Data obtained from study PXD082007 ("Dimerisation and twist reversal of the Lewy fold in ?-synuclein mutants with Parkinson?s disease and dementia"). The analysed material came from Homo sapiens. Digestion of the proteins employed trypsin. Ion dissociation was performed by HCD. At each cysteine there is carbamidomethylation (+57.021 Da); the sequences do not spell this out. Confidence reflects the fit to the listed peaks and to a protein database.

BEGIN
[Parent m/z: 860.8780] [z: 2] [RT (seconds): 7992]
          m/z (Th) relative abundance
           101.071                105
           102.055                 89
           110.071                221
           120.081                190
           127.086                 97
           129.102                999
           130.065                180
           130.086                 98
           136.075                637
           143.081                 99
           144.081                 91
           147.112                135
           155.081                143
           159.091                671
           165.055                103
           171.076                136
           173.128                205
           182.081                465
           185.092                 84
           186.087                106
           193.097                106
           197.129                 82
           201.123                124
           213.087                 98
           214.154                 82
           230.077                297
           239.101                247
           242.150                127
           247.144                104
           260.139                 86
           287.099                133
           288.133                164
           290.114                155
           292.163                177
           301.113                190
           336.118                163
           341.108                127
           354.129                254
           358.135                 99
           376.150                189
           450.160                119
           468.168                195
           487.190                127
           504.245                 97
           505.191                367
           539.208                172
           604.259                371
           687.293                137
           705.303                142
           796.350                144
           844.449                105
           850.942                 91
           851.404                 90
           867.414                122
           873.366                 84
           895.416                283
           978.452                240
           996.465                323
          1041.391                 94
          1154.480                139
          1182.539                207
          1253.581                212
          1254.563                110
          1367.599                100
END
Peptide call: KYPDYEVTWANDGY, firm
Modified residues: none
Molecular formula: C80H105N17O26
Monoisotopic mass: 1719.7417 Da
Precursor mass error: -0.1 ppm
Cleavages seen: 10 of 13
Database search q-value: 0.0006
Protein match: 14 kDa phosphohistidine phosphatase (PHPT1, Q9NRX4)
Position in protein: 112-125
Neutral mass: 1719.741 Da
Peptide ends: one end was not made by the enzyme
Order not fixed by the main ion series: K1-Y2, P3-D4, Y5-E6
Labelled peaks: immonium E (102.055), immonium Y (136.075), immonium W (159.091), y1 (182.081), y2 (239.101), internal NDG (287.099), b2 (292.163), internal AND (301.113), y3-H2O (336.118), y3 (354.129), internal ANDG (358.135), internal YPD (376.150), y4-H2O (450.160), y4 (468.168), internal WAND (487.190), b4 (504.245), internal PDYE (505.191), y5 (539.208), internal PDYEV (604.259), internal PDYEVT (705.303), b6 (796.350), b7 (895.416), b8-H2O (978.452), b8 (996.465), b9 (1182.539), b10 (1253.581)